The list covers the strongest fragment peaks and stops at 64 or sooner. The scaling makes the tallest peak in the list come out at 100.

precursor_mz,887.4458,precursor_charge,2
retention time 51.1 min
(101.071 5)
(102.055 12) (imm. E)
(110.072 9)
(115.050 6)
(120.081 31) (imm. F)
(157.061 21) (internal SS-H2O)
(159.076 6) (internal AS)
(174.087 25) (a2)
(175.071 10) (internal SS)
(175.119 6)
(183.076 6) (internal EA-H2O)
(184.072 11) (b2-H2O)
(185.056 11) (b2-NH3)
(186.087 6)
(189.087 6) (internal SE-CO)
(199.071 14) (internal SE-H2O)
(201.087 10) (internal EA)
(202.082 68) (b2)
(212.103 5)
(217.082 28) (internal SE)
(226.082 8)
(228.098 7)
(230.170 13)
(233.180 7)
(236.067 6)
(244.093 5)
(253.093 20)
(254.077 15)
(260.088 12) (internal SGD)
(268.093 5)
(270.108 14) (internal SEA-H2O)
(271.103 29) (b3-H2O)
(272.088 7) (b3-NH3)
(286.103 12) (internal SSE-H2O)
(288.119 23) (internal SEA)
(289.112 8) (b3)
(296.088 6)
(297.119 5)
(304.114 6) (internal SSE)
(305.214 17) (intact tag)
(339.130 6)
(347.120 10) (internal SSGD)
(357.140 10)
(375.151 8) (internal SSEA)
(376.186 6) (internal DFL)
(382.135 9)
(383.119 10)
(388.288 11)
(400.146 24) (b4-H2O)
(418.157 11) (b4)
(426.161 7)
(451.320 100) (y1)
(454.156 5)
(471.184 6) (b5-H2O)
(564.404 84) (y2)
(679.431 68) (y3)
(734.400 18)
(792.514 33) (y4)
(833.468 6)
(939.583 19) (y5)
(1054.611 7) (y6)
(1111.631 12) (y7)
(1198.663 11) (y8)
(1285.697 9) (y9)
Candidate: NSSEASSGDFLDLK[TMTpro]
Certainty: near certain
Modified residues: a TMTpro tag on K14 | Formula: C69[13C]7H121N17[15N]2O29 | Error: +1.0 ppm | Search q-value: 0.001 | Taxon: Homo sapiens | Measured neutral mass: 1772.877 Da | Order not fixed by the main ion series: N1-S2

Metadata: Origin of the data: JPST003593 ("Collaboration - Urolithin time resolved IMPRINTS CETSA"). The specimen is from Homo sapiens. HEK293 cells treated, heat-challenged (IMPRINTS-CETSA), soluble proteins digested, TMT16-labelled, pooled and fractionated offline; fractions analysed by LC-MS/MS on a Q Exactive. Recorded for this sample: strain: HEK293; material: cells; fraction: 2. The enzyme used for digestion was trypsin. Mass spectrometer: Q Exactive. Fragmentation method: HCD.